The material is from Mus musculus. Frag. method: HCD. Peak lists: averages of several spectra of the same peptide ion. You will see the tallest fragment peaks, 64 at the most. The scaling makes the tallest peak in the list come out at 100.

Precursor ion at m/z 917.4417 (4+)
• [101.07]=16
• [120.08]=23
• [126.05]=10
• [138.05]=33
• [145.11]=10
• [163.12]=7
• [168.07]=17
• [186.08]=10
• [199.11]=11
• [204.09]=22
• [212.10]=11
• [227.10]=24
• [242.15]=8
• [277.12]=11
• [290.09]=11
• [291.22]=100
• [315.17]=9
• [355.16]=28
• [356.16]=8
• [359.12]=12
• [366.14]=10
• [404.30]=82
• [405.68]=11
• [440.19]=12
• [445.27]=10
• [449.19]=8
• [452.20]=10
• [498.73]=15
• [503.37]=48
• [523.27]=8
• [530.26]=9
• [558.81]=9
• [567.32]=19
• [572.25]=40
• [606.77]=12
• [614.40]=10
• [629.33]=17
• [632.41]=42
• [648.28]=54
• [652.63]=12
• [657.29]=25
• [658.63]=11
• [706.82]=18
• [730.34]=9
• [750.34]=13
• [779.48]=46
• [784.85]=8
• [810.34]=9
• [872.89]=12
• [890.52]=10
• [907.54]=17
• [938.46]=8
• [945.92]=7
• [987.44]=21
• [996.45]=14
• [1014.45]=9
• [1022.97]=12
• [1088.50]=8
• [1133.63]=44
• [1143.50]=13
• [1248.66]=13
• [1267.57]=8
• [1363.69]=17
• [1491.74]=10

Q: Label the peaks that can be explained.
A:
mz,ion
291.22,y1 +K(itraq4)
404.30,y2 +I
503.37,y3 +V
632.41,y4 +E
779.48,y5 +F
907.54,y6 +Q
1133.63,y8 +PE
567.32,y8 2+
1248.66,y9 +D
1363.69,y10 +D
1491.74,y11 +Q
1014.45,b7
1143.50,b8 +E
572.25,b8 2+
945.92,b16 2+
996.45,b17 2+ +T
1088.50,b19 2+ +AI
1267.57,b22 2+ +QDD
614.40,y4-H2O
445.27,y6-H2O 2+
558.81,y8-NH3 2+
530.26,b3-H3PO4
629.33,b4-H3PO4
315.17,b4-H3PO4 2+
810.34,b5-H2O
405.68,b5-H2O 2+
449.19,b6-H2O 2+
498.73,b7-H2O 2+
523.27,b8-H3PO4 2+
606.77,b9-H2O 2+
657.29,b10-H2O 2+
706.82,b11-H2O 2+
750.34,b12-H2O 2+
872.89,b15-H2O 2+
987.44,b17-H2O 2+
1022.97,b18-H2O 2+
199.11,int(PE-CO)
227.10,int(PE)
242.15,int(IQ)
277.12,int(FE)
355.16,int(PEQ)
359.12,int(QDD)
730.34,int(PEQFEV)
101.07,imm Q
120.08,imm F
145.11,intact tag
356.16,int(PEQ) isotope

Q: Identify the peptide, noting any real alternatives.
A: (itraq4)-RC(cam)S(ph)VTSVESTVSSGTQTAIQDDPEQFEVIK(itraq4) 90%

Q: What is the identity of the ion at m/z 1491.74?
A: m/z: 1491.74 | Ion: y11 | Description: the last 11 residues (QDDPEQFEVIK), charge 1+